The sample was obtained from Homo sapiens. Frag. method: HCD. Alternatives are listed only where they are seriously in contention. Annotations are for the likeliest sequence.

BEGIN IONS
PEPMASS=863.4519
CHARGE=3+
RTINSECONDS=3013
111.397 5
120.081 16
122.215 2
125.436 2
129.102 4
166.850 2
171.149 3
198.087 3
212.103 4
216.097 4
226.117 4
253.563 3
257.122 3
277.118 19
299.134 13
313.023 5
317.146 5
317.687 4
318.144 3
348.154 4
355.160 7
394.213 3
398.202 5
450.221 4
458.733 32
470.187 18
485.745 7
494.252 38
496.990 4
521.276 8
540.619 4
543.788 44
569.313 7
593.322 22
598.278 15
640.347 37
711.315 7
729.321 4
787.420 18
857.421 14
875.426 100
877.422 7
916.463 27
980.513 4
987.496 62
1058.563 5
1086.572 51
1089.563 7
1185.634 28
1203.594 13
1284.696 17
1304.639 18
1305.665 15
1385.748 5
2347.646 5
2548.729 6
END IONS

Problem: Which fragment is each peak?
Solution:
- y4, 521.276
- y7, 875.426
- y9, 1089.563
- y10, 1203.594
- y11, 1304.639
- b5, 569.313
- b6, 640.347
- b7, 787.420
- b7(2+), 394.213
- b8, 916.463
- b8(2+), 458.733
- b9, 987.496
- b9(2+), 494.252
- b10, 1086.572
- b10(2+), 543.788
- b11, 1185.634
- b11(2+), 593.322
- b12, 1284.696
- b13, 1385.748
- y1-18, 129.102
- y5-17(2+), 317.146
- y7-18, 857.421
- b8-17(2+), 450.221
- b9-17(2+), 485.745
- int TN-18, 198.087
- int TN, 216.097
- int PQ, 226.117
- int NAA, 257.122
- int FE, 277.118
- int AFE, 348.154
- int PQE, 355.160
- int PQED, 470.187
- int PQEDK, 598.278
- int PQEDKM, 729.321
- imm(F), 120.081

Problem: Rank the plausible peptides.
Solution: RINNAAFEAVVVTNTIPQEDKMK
Estimated confidence: 99%

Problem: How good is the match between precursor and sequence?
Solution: Calculation gives m/z 863.4549, hence an error of -3.5 ppm.

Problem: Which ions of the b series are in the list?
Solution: b5, b6, b7, b8, b9, b10, b11, b12 and b13.

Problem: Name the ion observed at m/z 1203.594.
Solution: At m/z 1203.594 the ion is y10, which denotes the last 10 residues (NTIPQEDKMK), charge 1+.